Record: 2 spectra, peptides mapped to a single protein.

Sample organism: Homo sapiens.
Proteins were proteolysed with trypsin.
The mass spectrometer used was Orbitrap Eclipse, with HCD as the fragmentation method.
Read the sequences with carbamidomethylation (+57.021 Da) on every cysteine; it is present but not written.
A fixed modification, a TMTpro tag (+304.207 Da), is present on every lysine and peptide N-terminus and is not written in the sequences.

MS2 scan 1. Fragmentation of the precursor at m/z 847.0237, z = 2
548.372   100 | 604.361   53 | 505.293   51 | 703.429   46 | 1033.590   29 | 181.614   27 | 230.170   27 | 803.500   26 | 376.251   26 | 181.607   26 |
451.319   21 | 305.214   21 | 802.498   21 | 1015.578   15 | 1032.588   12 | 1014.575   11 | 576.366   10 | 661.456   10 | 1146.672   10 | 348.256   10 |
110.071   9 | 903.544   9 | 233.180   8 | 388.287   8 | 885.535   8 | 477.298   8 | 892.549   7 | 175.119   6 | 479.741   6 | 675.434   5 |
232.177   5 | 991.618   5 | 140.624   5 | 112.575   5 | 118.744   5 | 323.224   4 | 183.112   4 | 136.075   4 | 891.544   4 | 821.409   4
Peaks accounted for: 451.319 y1+, 548.372 y2+, 661.456 y3+, 891.544 y5+, 376.251 b1+, 505.293 b2+, 604.361 b3+, 703.429 b4+, 802.498 b5+, 903.544 b6+, 1032.588 b7+, 885.535 b6-H2O+, 1014.575 b7-H2O+, 348.256 a1+, 477.298 a2+, 576.366 a3+, 675.434 a4+, 305.214 whole tag
Hits:
  AEVVVTEIPK, secure

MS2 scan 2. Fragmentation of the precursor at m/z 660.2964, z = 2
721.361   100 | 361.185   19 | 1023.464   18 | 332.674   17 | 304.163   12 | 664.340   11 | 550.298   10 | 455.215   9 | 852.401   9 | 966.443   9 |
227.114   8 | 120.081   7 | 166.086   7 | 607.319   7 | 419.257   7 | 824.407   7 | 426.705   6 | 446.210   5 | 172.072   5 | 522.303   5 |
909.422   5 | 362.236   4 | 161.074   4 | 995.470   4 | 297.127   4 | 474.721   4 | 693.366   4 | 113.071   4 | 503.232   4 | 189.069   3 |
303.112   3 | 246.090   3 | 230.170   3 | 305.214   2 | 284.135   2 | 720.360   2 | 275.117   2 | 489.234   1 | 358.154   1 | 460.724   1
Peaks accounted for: 166.086 y1+, 297.127 y2+, 362.236 b1+, 419.257 b2+, 550.298 b3+, 607.319 b4+, 664.340 b5+, 721.361 b6+, 852.401 b7+, 909.422 b8+, 966.443 b9+, 1023.464 b10+, 522.303 a3+, 693.366 a6+, 824.407 a7+, 995.470 a10+, 161.074 internal GM-CO, 172.072 internal GGG, 189.069 internal GM, 246.090 internal GMG, 303.112 internal GMGG, 120.081 immonium F, 305.214 whole tag
Hits:
  GGMGGGMGGGMF, secure

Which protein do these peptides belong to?
60 kDa heat shock protein, mitochondrial (HSPD1, P10809).

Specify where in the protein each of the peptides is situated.
AEVVVTEIPK (542-551), GGMGGGMGGGMF (562-573).

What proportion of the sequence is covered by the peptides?
Coverage: 22 of 573 residues, 4%.